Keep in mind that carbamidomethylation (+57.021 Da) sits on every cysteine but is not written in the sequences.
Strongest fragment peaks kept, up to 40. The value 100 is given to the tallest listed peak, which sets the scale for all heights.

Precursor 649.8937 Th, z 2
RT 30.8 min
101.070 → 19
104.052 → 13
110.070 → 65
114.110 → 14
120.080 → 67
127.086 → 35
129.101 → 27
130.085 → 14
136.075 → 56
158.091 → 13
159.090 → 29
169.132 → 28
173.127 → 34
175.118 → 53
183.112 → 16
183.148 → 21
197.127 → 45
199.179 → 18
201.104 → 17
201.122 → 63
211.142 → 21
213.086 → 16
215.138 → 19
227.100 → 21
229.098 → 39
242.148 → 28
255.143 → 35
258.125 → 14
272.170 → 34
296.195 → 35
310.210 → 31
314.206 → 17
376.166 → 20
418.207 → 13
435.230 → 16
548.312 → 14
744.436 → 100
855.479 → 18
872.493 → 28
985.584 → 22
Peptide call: ISIIQPVLYPR - 0.99
Modified residues: none; Theoretical neutral mass: 1297.7758 Da; Error: -2.3 ppm; Bond coverage: 8 of 10; Order not shown by the fragments: I1-S2, P6-V7
Annotation:
101.070 → 19 (imm. Q)
104.052 → 13 (unassigned)
110.070 → 65 (unassigned)
114.110 → 14 (unassigned)
120.080 → 67 (unassigned)
127.086 → 35 (unassigned)
129.101 → 27 (unassigned)
130.085 → 14 (unassigned)
136.075 → 56 (imm. Y)
158.091 → 13 (y1-NH3)
159.090 → 29 (unassigned)
169.132 → 28 (internal PV-CO)
173.127 → 34 (a2)
175.118 → 53 (y1)
183.112 → 16 (b2-H2O)
183.148 → 21 (unassigned)
197.127 → 45 (internal PV)
199.179 → 18 (unassigned)
201.104 → 17 (unassigned)
201.122 → 63 (b2)
211.142 → 21 (unassigned)
213.086 → 16 (unassigned)
215.138 → 19 (unassigned)
227.100 → 21 (unassigned)
229.098 → 39 (unassigned)
242.148 → 28 (internal IQ)
255.143 → 35 (y2-NH3)
258.125 → 14 (unassigned)
272.170 → 34 (y2)
296.195 → 35 (b3-H2O)
310.210 → 31 (internal PVL)
314.206 → 17 (b3)
376.166 → 20 (unassigned)
418.207 → 13 (y3-NH3)
435.230 → 16 (y3)
548.312 → 14 (y4)
744.436 → 100 (y6)
855.479 → 18 (unassigned)
872.493 → 28 (y7)
985.584 → 22 (y8)

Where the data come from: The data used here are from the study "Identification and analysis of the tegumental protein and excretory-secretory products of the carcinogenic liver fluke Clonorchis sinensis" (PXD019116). The study's record names Rattus norvegicus and Clonorchis sinensis. The sample: time: adult stage. Digestion was done with trypsin. Note that the instrument was LTQ Orbitrap Elite.